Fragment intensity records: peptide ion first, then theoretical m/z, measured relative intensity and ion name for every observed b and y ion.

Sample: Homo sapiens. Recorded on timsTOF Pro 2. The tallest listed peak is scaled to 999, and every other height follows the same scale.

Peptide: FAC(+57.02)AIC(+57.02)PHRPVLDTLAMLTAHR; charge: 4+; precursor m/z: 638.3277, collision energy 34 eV
484.263 363 y4
597.347 518 y5
723.295 418 b6
728.387 572 y6
769.374 445 b13++
799.424 999 y7
914.504 450 y16++

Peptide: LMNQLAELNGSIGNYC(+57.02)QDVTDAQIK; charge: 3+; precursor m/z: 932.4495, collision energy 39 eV
388.255 335 y3
459.293 245 y4
487.233 440 b4
509.264 749 y9++
574.320 455 y5
589.280 674 y10++
600.317 395 b5
670.811 490 y11++
671.354 999 b6
675.367 809 y6
756.343 350 y13++
774.436 305 y7
800.397 325 b7
812.885 684 y14++
856.401 490 y15++
884.912 615 y16++
889.463 425 y8
913.481 475 b8
941.934 759 y17++
1017.521 50 y9
1027.524 375 b9
1084.546 180 b10
1177.552 460 y10
1284.662 470 b12
1340.615 255 y11
1341.683 100 b13
1455.726 504 b14

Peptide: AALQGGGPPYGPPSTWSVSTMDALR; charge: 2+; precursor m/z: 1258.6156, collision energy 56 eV
555.289 441 b7
605.308 598 y5
652.341 277 b8
749.394 361 b9
793.387 558 y7
892.456 343 y8
912.457 999 b10
969.479 406 b11
979.488 518 y9
1165.567 241 y10
1250.616 464 b14
1450.699 312 y13

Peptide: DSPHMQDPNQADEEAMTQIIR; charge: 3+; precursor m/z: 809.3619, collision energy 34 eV
288.203 346 y2
437.178 205 b4
511.703 828 b9++
529.346 210 y4
575.733 833 b10++
603.295 999 y10++
611.251 380 b11++
630.393 327 y5
696.277 970 b6
733.286 580 b13++
761.434 404 y6
797.807 619 b14++
808.391 575 y14++
811.304 327 b7
832.471 867 y7
833.326 639 b15++
908.357 775 b8
949.370 288 b17++
961.514 307 y8
1022.400 175 b9
1090.556 288 y9
1150.458 283 b10
1205.583 599 y10
1276.620 492 y11
1336.522 210 b12

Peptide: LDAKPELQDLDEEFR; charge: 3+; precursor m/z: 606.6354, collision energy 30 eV
448.248 619 b8++
451.230 456 y3
505.761 240 b9++
526.238 847 y8++
580.273 999 y4
654.346 736 b6
695.299 818 y5
695.828 876 y11++
767.430 427 b7
808.384 543 y6
852.907 538 y14++
895.488 350 b8
923.411 818 y7
1010.515 386 b9
1051.469 415 y8

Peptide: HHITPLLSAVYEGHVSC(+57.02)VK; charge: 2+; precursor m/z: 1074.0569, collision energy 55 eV
275.125 999 b2
388.209 434 b3
406.212 829 y3
489.257 449 b4
493.244 418 y4
592.312 387 y5
699.394 619 b6
729.371 627 y6
786.393 488 y7
812.478 527 b7
899.510 325 b8
970.547 441 b9
1177.567 488 y10
1232.679 782 b11
1448.720 380 y13
1555.802 186 b14
1658.857 232 y15

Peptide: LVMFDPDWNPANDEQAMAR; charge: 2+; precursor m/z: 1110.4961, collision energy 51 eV
448.234 918 y4
606.296 999 b5
705.335 609 y6
820.362 918 y7
1004.455 463 b8
1102.495 552 y10
1118.498 195 b9
1216.537 625 y11

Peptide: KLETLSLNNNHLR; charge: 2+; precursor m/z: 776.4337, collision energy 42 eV
371.229 879 b3
472.277 961 b4
539.305 597 y4
585.361 773 b5
653.348 390 y5
767.391 999 y6
785.477 377 b7
880.475 534 y7
967.507 565 y8
1080.591 408 y9
1310.681 320 y11
1423.765 251 y12

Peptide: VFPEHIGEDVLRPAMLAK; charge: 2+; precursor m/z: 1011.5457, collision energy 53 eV
247.144 689 b2
331.234 380 y3
610.298 563 b5
630.364 999 y6
723.382 506 b6
786.465 218 y7
998.618 471 y9
1113.645 485 y10
1242.688 63 y11
1299.709 162 y12
1412.793 239 y13

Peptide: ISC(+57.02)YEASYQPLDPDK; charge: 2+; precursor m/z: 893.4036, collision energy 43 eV
359.193 290 y3
361.154 652 b3
474.219 948 y4
587.304 753 y5
653.260 405 b5
684.356 934 y6
724.297 999 b6
812.415 478 y7
974.392 398 b8
975.478 507 y8
1062.510 876 y9
1133.547 398 y10
1199.504 340 b10
1425.653 485 y12

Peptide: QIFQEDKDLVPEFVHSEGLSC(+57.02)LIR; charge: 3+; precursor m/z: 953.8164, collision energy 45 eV
389.218 605 b3
502.738 517 b8++
517.277 887 b4
586.298 840 y10++
635.832 129 y11++
646.320 53 b5
648.350 535 y5
709.366 664 y12++
761.346 517 b6
761.434 488 y6
818.455 335 y7
822.414 881 y14++
844.930 529 b14++
889.441 552 b7
913.460 911 b15++
928.490 511 y16++
947.498 464 y8
956.976 564 b16++
1004.468 347 b8
1034.530 400 y9
1050.051 658 y18++
1107.565 999 y19++
1171.589 770 y10
1172.086 329 y20++
1216.621 476 b10
1270.657 582 y11
1442.716 259 b12